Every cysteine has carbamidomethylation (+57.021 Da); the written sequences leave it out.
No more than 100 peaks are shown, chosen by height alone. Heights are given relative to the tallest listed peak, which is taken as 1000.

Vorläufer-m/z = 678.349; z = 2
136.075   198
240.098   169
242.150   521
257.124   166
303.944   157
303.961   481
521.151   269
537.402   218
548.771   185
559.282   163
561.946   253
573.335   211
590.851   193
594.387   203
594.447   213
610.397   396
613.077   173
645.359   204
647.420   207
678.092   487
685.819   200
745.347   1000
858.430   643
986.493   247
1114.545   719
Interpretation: IQQQLGEEASPR (fairly confident)
Formula: C56H94N18O21
Intensity explained: 46%
Bond coverage: 5 of 11
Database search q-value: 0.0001
Stretches of unproven order: I1-Q2, G6-E7, E8-R12
Peak labels:
559.282  y5
745.347  y7
858.430  y8
986.493  y9
1114.545  y10
242.150  b2
548.771  y10-H2O(2+)
257.124  internal QQ

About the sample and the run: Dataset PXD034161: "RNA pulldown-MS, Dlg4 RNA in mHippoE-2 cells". Sample source (organism): Mus musculus. The study seeks RNA-binding proteins that prefer m6A-modified RNA, using a biotinylated RNA bait from a known m6A site in the Dlg4 (PSD-95) mRNA 3'-UTR. Lysates of a mouse hippocampal cell line were pulled down with m6A-RNA, unmodified A-RNA or no RNA, and the eluates were compared by proteomics. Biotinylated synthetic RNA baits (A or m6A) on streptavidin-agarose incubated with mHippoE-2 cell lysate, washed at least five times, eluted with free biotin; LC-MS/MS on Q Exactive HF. Conditions of this sample: strain: mHippoE-2; material: hippocampal cell line lysate; extract: RNA pulldown, streptavidin-agarose, biotin elution. The enzyme used for digestion was trypsin. The experiment used Q Exactive HF as its mass spectrometer.